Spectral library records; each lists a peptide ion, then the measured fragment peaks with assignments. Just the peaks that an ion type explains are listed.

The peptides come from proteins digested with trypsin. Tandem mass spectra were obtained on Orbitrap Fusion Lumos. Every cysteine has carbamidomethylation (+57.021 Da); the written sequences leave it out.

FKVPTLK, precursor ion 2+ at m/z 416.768
120.081, 42.1 [imm F]
129.102, 100.0 [y1-18]
130.086, 10.1 [y1-17]
147.113, 13.7 [y1]
169.133, 3.2 [int. VP-28]
171.113, 2.1 [int. PT-28]
181.097, 5.5 [int. PT-18]
187.144, 2.3 [int. TL-28]
197.128, 3.7 [int. VP]
199.107, 5.8 [int. PT]
215.138, 1.8 [int. TL]
228.171, 1.3 [int. KV]
242.186, 3.4 [y2-18]
259.141, 4.6 [b2-17]
260.197, 15.6 [y2]
276.170, 17.8 [b2]
280.166, 2.0 [int. VPT-18]
294.181, 9.8 [int. PTL-18]
298.175, 5.4 [int. VPT]
312.191, 6.3 [int. PTL]
334.720, 2.3 [y6-17(2+)]
357.227, 3.4 [b3-18]
361.242, 7.2 [y3]
375.238, 13.9 [b3]
411.258, 4.3 [int. VPTL]
440.285, 10.4 [y4-18]
458.296, 59.4 [y4]
539.354, 10.1 [y5-18]
557.365, 47.9 [y5]
573.343, 1.3 [b5]
685.457, 19.4 [y6]
Est. probability: 99%

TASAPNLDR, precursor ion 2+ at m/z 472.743
131.081, 3.7 [int. AS-28]
145.097, 56.2 [a2]
158.092, 1.1 [y1-17]
159.076, 3.4 [int. AS]
173.092, 28.5 [b2]
175.119, 18.0 [y1]
184.108, 1.2 [int. PN-28]
201.123, 8.7 [int. LD-28]
212.102, 6.9 [int. PN]
228.133, 1.1 [int. NL]
229.116, 2.0 [int. LD]
242.113, 17.1 [b3-18]
260.125, 7.3 [b3]
290.145, 2.4 [y2]
313.150, 5.8 [b4-18]
325.187, 2.0 [int. PNL]
343.187, 1.0 [y6(2+)]
403.228, 3.0 [y3]
440.214, 4.0 [int. PNLD]
500.242, 2.6 [y4-17]
517.273, 8.3 [y4]
597.301, 8.9 [y5-17]
614.325, 100.0 [y5]
685.361, 14.8 [y6]
754.384, 1.6 [y7-18]
755.370, 2.0 [y7-17]
772.394, 87.1 [y7]
843.430, 7.3 [y8]
Est. probability: 99%

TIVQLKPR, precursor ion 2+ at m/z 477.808
101.071, 4.6 [imm Q]
175.119, 9.0 [y1]
187.144, 66.2 [a2]
197.128, 9.8 [b2-18]
215.139, 46.4 [b2]
228.133, 8.3 [int. VQ]
242.150, 2.7 [int. QL]
272.171, 11.4 [y2]
314.206, 3.4 [b3]
400.266, 9.9 [y3]
513.349, 28.2 [y4]
624.383, 14.6 [y5-17]
641.408, 45.7 [y5]
723.447, 4.2 [y6-17]
740.476, 100.0 [y6]
853.557, 4.0 [y7]
Est. probability: 99%